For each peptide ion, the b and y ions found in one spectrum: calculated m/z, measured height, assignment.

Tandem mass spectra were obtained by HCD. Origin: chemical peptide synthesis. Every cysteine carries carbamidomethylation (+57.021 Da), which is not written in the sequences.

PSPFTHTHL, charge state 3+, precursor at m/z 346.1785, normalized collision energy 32
(132.102 : 53)[y1] (185.092 : 52)[b2] (254.137 : 12)[y4++] (269.161 : 100)[y2] (370.208 : 57)[y3] (426.722 : 15)[y7++] (507.267 : 34)[y4] (608.315 : 43)[y5]
(755.383 : 37)[y6]

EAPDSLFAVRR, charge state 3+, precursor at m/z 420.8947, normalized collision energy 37
(175.119 : 45)[y1] (201.087 : 4)[b2] (215.648 : 1)[y3++] (251.166 : 3)[y4++] (298.140 : 11)[b3] (324.701 : 16)[y5++] (331.220 : 2)[y2] (381.243 : 14)[y6++]
(424.759 : 100)[y7++] (430.288 : 5)[y3] (482.272 : 96)[y8++] (501.326 : 12)[y4] (530.799 : 25)[y9++] (648.394 : 15)[y5] (761.478 : 2)[y6] (848.510 : 3)[y7]
(963.537 : 1)[y8]

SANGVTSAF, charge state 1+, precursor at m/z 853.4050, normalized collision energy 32
(159.076 : 18)[b2] (166.086 : 10)[y1] (237.123 : 27)[y2] (273.119 : 15)[b3] (324.155 : 6)[y3] (330.141 : 100)[b4] (425.203 : 12)[y4] (429.209 : 24)[b5]
(530.257 : 13)[b6] (617.289 : 6)[b7] (688.326 : 3)[b8]